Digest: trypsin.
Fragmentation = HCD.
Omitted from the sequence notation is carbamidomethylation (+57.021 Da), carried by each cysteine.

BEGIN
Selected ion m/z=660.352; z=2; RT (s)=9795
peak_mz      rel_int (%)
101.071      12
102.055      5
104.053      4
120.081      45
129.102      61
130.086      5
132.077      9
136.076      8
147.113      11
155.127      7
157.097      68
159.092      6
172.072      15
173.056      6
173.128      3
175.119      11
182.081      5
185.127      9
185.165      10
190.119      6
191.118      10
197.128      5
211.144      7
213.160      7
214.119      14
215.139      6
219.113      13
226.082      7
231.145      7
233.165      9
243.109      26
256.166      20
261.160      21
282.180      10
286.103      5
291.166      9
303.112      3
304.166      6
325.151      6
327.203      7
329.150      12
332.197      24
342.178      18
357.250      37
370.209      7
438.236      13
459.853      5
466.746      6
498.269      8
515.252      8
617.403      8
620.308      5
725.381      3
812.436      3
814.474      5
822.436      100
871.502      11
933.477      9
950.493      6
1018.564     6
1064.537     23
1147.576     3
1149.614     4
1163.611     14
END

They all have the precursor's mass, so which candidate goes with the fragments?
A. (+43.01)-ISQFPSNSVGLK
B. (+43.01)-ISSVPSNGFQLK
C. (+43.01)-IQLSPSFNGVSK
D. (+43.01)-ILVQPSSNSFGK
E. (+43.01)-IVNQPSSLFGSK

Answer: E

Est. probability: 0.99
Fragment matches: imm(Q) = 101.071 | imm(F) = 120.081 | a1 = 129.102 | y1-NH3 = 130.086 | y1 = 147.113 | b1 = 157.097 | int(VN) = 214.119 | int(LF-CO) = 233.165 | int(NQ) = 243.109 | b2 = 256.166 | int(LF) = 261.160 | y3 = 291.166 | int(VNQ) = 342.178 | b3 = 370.209 | y4 = 438.236 | y9-H2O^2 = 466.746 | b4 = 498.269 | y7 = 725.381 | y8 = 822.436 | y9-NH3 = 933.477 | y9 = 950.493 | y10 = 1064.537 | y11 = 1163.611